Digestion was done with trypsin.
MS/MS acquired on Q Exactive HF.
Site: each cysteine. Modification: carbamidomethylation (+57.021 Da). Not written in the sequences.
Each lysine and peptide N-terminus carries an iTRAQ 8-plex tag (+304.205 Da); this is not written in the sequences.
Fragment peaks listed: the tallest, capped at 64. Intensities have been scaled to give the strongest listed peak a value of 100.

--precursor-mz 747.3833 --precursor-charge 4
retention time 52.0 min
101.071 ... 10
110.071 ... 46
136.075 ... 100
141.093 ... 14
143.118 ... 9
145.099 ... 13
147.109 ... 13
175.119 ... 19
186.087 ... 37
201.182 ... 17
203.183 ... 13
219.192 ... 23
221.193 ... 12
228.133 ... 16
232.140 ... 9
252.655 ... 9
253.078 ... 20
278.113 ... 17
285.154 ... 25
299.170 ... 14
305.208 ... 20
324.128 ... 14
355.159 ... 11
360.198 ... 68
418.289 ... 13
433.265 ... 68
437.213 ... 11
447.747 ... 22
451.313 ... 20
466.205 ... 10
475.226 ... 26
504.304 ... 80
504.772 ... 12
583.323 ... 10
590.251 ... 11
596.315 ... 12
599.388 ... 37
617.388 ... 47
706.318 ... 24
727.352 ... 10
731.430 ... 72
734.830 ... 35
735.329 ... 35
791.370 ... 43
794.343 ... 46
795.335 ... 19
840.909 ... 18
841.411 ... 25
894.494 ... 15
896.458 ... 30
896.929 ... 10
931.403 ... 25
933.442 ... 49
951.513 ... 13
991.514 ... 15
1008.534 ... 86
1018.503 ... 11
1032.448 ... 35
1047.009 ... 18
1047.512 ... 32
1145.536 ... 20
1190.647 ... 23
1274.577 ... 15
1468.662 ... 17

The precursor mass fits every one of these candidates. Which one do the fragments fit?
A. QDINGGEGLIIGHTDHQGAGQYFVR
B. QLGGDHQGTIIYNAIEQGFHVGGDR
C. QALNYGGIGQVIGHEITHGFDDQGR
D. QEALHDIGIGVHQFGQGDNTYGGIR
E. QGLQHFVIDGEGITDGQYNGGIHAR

Select C (QALNYGGIGQVIGHEITHGFDDQGR).

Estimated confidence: almost certain
Fragment ions: 136.075 [immonium Y], 1008.534 [b7], 504.304 [b2], 731.430 [b4], 433.265 [b1], 360.198 [y3], 933.442 [y17²⁺], 617.388 [b3], 110.071 [immonium H], 794.343 [y7], 791.370 [y14²⁺], 186.087 [internal GQ], 599.388 [b3-H2O], 735.329 [y13²⁺+i], 1032.448 [y9], 734.830 [y13²⁺], 1047.512 [y20²⁺+i], 475.226 [y4], 841.411 [y15²⁺+i], 285.154 [internal GQV], 931.403 [y8], 706.318 [y12²⁺], 1145.536 [y10], 175.119 [y1], 1047.009 [y20²⁺], 840.909 [y15²⁺], 278.113 [internal NY], 1468.662 [y13], 228.133 [internal LN], 1274.577 [y11], 991.514 [b7-NH3], 894.494 [b5], 324.128 [internal GHE], 299.170 [internal ALN], 951.513 [b6], 590.251 [y5], 437.213 [internal IGHE], 1018.503 [y19²⁺], 101.071 [immonium Q], 466.205 [y8²⁺], 232.140 [y2]